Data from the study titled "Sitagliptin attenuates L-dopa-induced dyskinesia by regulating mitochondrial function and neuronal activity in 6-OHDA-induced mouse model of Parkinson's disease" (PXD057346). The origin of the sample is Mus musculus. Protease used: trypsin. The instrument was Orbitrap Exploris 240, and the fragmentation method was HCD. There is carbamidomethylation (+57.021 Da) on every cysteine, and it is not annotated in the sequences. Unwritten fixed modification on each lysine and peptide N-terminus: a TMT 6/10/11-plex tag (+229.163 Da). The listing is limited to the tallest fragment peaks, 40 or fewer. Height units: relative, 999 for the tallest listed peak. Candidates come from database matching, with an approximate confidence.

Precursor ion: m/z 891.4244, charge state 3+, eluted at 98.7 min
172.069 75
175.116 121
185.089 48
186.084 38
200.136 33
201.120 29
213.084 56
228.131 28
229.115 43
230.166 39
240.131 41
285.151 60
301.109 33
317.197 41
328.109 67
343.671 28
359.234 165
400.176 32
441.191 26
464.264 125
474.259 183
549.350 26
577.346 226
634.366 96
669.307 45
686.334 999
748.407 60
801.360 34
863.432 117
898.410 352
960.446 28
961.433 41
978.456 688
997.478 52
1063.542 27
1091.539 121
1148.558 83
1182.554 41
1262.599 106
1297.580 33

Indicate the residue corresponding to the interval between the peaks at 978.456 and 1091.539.
The gap amounts to 113.083; the matching residue is leucine or isoleucine (L/I) at residue mass 113.084.

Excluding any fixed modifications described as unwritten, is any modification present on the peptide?
No, none to report.

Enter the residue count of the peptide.
A total of 23 residues.

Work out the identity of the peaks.
y1 +R at 175.116 | y3 +LA at 359.234 | y4 +D at 474.259 | y6 +PD at 686.334 | y6^2+ at 343.671 | y7 +D at 801.360 | y8 +P at 898.410 | y9 +V at 997.478 | y11 +GQ at 1182.554 | y12 +D at 1297.580 | b1 +S at 317.197 | b2 +F at 464.264 | b3 +L at 577.346 | b4 +G at 634.366 | b5 +N at 748.407 | b6 +D at 863.432 | b7 +D at 978.456 | b8 +I at 1091.539 | b9 +G at 1148.558 | b10 +N at 1262.599 | y6-NH3 at 669.307 | b7-H2O at 960.446 | b7-NH3 at 961.433 | a3 at 549.350 | a8 at 1063.542 | int(GN) at 172.069 | int(PD-CO) at 185.089 | int(GQ) at 186.084 | int(NL-CO) at 200.136 | int(DI-CO) at 201.120 | int(PD) at 213.084 | int(NL) at 228.131 | int(DI) at 229.115 | int(LGN) at 285.151 | int(DGQ) at 301.109 | int(DPD) at 328.109 | int(LGND) at 400.176 | int(PDDL) at 441.191 | tag ion at 230.166

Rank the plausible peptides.
1. SFLGNDDIGNLDGQVPDPDDLAR, 99%

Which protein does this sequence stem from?
E3 SUMO-protein ligase RanBP2 (Ranbp2, Q9ERU9), residues 399 to 421.

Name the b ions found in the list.
b1, b2, b3, b4, b5, b6, b7, b8, b9 and b10.